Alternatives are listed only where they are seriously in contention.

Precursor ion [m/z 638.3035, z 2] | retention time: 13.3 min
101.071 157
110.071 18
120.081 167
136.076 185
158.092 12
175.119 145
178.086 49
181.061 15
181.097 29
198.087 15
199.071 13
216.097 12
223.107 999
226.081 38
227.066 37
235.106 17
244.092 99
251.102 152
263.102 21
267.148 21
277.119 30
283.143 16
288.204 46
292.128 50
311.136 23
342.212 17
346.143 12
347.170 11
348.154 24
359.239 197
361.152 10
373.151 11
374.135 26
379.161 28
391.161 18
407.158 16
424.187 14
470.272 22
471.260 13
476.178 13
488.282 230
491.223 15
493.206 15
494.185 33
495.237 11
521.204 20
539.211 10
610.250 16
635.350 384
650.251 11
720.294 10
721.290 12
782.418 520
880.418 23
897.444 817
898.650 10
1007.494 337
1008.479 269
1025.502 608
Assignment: SYQDFFEAIR (prob. 0.99)
Modified residues: none; Elemental formula: C59H82N14O18; Monoisotopic mass: 1274.5932 Da; Share of listed intensity explained: 93%; Bonds covered: 8 of 9
Assigned peaks:
- y1, 175.119
- y2, 288.204
- y3, 359.239
- y4, 488.282
- y5, 635.350
- y6, 782.418
- y7, 897.444
- y8, 1025.502
- b2, 251.102
- b3, 379.161
- b4, 494.185
- y1-NH3, 158.092
- y3-NH3, 342.212
- y4-H2O, 470.272
- y4-NH3, 471.260
- y7-NH3, 880.418
- y8-H2O, 1007.494
- y8-NH3, 1008.479
- b3-H2O, 361.152
- b4-H2O, 476.178
- a2, 223.107
- internal QD-CO, 216.097
- internal DF-CO, 235.106
- internal QD, 244.092
- internal DF, 263.102
- internal FE, 277.119
- internal YQ, 292.128
- internal FEA, 348.154
- internal QDF, 391.161
- internal YQD, 407.158
- internal FFE, 424.187
- internal DFFE, 539.211
- imm(Q), 101.071
- imm(F), 120.081
- imm(Y), 136.076

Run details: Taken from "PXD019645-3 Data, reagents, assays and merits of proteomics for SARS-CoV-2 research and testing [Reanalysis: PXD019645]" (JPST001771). The peptides come from proteins digested with trypsin. Instrument for these spectra: Orbitrap Fusion Lumos.